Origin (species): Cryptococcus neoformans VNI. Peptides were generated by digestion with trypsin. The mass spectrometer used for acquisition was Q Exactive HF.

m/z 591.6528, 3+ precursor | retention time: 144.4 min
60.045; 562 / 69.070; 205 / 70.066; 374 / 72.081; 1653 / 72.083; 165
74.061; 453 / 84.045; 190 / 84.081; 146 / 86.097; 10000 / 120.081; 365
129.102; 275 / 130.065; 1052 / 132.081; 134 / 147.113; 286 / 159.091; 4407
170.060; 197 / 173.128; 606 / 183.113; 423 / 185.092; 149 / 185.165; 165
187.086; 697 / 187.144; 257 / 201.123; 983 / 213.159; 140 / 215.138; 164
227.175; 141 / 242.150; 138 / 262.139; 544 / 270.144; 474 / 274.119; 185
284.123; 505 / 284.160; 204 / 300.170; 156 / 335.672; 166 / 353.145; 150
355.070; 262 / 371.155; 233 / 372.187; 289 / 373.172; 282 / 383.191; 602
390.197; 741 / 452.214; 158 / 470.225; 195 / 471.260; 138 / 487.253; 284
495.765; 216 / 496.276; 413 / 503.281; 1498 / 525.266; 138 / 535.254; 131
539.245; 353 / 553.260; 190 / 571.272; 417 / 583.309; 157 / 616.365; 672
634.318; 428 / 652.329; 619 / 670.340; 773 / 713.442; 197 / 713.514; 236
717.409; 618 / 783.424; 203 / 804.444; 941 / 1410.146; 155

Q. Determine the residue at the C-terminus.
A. Lysine, symbol K.

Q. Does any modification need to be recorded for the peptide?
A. No, there is none to report.

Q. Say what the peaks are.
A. y1 +K at 147.113 | y1 2+ at 74.061 | y2 +D at 262.139 | y3 +Q at 390.197 | y4 +L at 503.281 | y5 +L at 616.365 | y6 +T at 717.409 | y7 +S at 804.444 | y8 2+ +W at 495.765 | b2 +LS at 201.123 | b6 at 571.272 | b7 +V at 670.340 | b8 +I at 783.424 | y1-H2O at 129.102 | y3-H2O at 372.187 | y3-NH3 at 373.172 | y3-NH3 2+ at 187.086 | y5-NH3 2+ at 300.170 | y8-NH3 2+ at 487.253 | b2-H2O at 183.113 | b3-H2O at 270.144 | b6-H2O at 553.260 | b7-H2O at 652.329 | a2 at 173.128 | SP internal at 185.092 | VI-CO internal at 185.165 | TL-CO internal at 187.144 | VI internal at 213.159 | TL internal at 215.138 | LL internal at 227.175 | LQ internal at 242.150 | WS internal at 274.119 | PAD internal at 284.123 | SPAD internal at 371.155 | PADV internal at 383.191 | PADVI internal at 496.276 | imm. S at 60.045 | imm. P at 70.066 | imm. V at 72.081 | imm. Q-NH3 at 84.045 | imm. K-NH3 at 84.081 | imm. L/I at 86.097 | imm. W at 159.091

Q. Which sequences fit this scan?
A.
  LSSPADVIWSTLLQDK (firm)

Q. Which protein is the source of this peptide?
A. Aminotransferase class I/classII large domain-containing protein (CNAG_01865, J9VXD3), residues 417 to 432.